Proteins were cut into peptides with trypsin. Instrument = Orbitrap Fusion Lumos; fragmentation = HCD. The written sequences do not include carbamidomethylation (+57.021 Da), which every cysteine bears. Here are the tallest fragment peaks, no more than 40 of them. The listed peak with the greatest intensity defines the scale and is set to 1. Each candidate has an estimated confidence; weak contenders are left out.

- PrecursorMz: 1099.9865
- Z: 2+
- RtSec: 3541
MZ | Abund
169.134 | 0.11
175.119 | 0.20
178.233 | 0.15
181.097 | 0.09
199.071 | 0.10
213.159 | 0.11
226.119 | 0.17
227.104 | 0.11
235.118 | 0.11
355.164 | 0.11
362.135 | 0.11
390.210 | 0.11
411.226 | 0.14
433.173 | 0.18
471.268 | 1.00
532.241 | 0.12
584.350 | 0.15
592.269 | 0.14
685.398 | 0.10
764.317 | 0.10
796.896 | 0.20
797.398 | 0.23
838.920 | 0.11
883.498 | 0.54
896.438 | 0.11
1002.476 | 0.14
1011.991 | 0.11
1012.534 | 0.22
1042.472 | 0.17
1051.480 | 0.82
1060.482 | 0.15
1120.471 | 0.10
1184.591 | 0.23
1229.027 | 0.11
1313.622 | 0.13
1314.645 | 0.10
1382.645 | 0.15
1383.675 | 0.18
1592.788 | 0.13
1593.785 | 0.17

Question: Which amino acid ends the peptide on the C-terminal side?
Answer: Arginine (R)

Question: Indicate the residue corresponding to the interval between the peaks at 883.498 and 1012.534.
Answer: A gap of 129.036 fits glutamate (E), residue mass 129.043.

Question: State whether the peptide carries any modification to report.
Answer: Yes. Modification entry: phosphorylation on T4 and phosphorylation on S7.

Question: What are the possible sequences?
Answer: VLDT[Phospho]PLS[Phospho]EGDEPTTLPAQR, 0.99

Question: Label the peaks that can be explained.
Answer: 175.119 (y1), 213.159 (b2), 227.104 (EP internal), 411.226 (b4-H3PO4), 471.268 (y4), 584.350 (y5), 685.398 (y6), 796.896 (y15-H3PO4++), 797.398 (y15-H3PO4++ M+1), 883.498 (y8), 1012.534 (y9), 1184.591 (y11), 1313.622 (y12), 1382.645 (y13-H3PO4), 1592.788 (y15-H3PO4), 1593.785 (y15-H3PO4 M+1)

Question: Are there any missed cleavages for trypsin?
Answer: No site was missed.

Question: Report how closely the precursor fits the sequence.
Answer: theoretical_mz=1099.9845; error=+1.8 ppm.

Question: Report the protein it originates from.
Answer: Spectrin beta chain (Sptb, Q3UGX2), residues 2156 to 2174.

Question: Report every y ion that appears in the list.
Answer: y1, y4, y5, y6, y8, y9, y11 and y12.